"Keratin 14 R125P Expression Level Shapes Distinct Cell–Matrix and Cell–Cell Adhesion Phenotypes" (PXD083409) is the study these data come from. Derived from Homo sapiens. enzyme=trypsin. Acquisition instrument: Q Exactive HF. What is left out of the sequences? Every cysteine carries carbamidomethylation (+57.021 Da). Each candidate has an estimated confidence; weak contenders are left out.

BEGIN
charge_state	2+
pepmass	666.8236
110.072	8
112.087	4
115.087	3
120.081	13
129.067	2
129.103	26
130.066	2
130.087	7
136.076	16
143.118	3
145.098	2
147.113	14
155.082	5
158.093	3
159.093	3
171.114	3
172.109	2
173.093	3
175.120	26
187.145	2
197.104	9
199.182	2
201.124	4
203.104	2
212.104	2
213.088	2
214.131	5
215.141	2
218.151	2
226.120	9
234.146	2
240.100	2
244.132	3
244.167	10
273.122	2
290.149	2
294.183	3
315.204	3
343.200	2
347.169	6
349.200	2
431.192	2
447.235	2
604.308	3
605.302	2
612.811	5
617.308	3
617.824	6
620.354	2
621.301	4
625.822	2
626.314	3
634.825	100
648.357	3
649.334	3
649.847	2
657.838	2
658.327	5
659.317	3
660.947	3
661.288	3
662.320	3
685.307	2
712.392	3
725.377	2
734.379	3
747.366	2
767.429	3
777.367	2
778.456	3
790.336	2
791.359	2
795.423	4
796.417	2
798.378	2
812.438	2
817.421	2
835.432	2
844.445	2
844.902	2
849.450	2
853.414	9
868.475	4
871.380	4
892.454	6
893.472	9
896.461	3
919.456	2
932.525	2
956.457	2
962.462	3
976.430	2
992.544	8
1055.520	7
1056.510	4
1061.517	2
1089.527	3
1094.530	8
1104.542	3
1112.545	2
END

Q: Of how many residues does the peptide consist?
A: Residue count: 11.

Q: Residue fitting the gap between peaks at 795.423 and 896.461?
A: Gap: 101.038 | Match: threonine (T) | Residue mass: 101.048

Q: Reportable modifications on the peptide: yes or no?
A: The answer is yes: oxidation on M9.

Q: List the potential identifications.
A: GRYGTLFTM(+15.99)DR 99%

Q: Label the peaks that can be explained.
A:
175.120 y1
290.149 y2
685.307 y5
798.378 y6
956.457 y8
214.131 b2
648.357 b6
795.423 b7
896.461 b8
158.093 y1-NH3
273.122 y2-NH3
621.301 y5-CH4SO
835.432 y7-CH4SO
892.454 y8-CH4SO
1055.520 y9-CH4SO
197.104 b2-NH3
1094.530 b10-CH4SO
349.200 a3
620.354 a6
767.429 a7
868.475 a8
634.825 parent-CH4SO++
112.087 Imm-R-NH3
120.081 Imm-F
136.076 Imm-Y

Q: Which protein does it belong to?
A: Transforming growth factor-beta-induced protein ig-h3 (TGFBI, Q15582), residues 486 to 496.